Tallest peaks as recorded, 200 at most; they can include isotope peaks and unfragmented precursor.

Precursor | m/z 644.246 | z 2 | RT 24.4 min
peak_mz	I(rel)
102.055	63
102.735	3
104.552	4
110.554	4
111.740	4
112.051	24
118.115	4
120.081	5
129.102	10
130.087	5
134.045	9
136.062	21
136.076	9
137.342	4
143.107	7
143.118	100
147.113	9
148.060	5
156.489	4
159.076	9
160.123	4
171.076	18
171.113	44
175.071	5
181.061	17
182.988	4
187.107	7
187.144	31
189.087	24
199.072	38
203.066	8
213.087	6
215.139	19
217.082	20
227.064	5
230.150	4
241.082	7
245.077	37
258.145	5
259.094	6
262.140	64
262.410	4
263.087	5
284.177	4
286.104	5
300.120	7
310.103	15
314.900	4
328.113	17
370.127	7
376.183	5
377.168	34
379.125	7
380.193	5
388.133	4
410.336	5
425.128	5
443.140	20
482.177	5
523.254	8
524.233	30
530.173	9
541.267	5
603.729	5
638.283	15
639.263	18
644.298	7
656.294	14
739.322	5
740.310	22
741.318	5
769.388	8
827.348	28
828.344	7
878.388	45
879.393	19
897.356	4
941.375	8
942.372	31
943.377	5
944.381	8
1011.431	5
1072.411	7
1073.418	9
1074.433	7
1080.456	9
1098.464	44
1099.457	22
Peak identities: y1 = 147.113; y2 = 262.140; y3 = 377.168; y4 = 524.233; y5 = 639.263; y6 = 740.310; y7 = 827.348; y8 = 942.372; b2 = 217.082; y1-H2O = 129.102; y1-NH3 = 130.087; b2-H2O = 199.072; b3-H2O = 328.113; b4-H2O = 443.140; b5-H2O = 530.173; a1 = 102.055; a2 = 189.087; imm. F = 120.081; y6 isotope = 741.318; y7 isotope = 828.344; y8 isotope = 943.377
ID: ESEDSTDFN[Deamidated]DK
Confidence: near certain
Modified residues: deamidation on N9
Molecular formula: C51H74N12O27
Calculated monoisotopic mass: 1286.4786 Da
Order taken from the database: E1-S2

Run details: Sampled organism(s): Homo sapiens. Enzyme used for proteolysis: trypsin. The fragmentation method was HCD.